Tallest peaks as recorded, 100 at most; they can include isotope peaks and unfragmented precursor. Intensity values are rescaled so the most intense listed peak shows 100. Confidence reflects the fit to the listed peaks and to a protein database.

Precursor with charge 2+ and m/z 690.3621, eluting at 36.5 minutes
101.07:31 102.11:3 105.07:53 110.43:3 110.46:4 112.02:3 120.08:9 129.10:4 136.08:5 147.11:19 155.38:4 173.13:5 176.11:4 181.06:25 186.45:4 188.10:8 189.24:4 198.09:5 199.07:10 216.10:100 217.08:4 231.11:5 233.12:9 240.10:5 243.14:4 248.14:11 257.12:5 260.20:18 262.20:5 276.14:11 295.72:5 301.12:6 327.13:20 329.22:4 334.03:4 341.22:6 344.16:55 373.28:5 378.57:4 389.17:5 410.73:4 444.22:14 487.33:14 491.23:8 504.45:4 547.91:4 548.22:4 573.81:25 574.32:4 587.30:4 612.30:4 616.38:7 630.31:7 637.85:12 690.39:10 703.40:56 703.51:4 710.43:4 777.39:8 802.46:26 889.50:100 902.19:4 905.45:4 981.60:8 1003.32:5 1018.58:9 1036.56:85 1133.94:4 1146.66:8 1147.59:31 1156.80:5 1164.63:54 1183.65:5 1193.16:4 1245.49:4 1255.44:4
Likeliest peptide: SQQFSVSENLLK (confidence 0.99)
PTMs: none; Monoisotopic mass: 1378.7092 Da; Protein: Thyroglobulin (TG, P01266); Residues: 430-441; Measured neutral mass: 1378.710 Da
Annotation: 101.07 [imm Q]; 120.08 [imm F]; 129.10 [y1-H2O]; 147.11 [y1]; 188.10 [a2]; 198.09 [b2-H2O]; 199.07 [b2-NH3]; 216.10 [b2]; 217.08 [int SE]; 248.14 [int QF-CO]; 257.12 [int QQ]; 260.20 [y2]; 276.14 [int QF]; 327.13 [b3-NH3]; 344.16 [b3]; 373.28 [y3]; 487.33 [y4]; 491.23 [b4]; 573.81 [y10-H2O²⁺]; 616.38 [y5]; 637.85 [y11-H2O²⁺]; 703.40 [y6]; 802.46 [y7]; 889.50 [y8]; 1036.56 [y9]; 1147.59 [y10-NH3]; 1164.63 [y10]

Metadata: In terms of species, the sample is from Homo sapiens. Method used for fragmentation: HCD.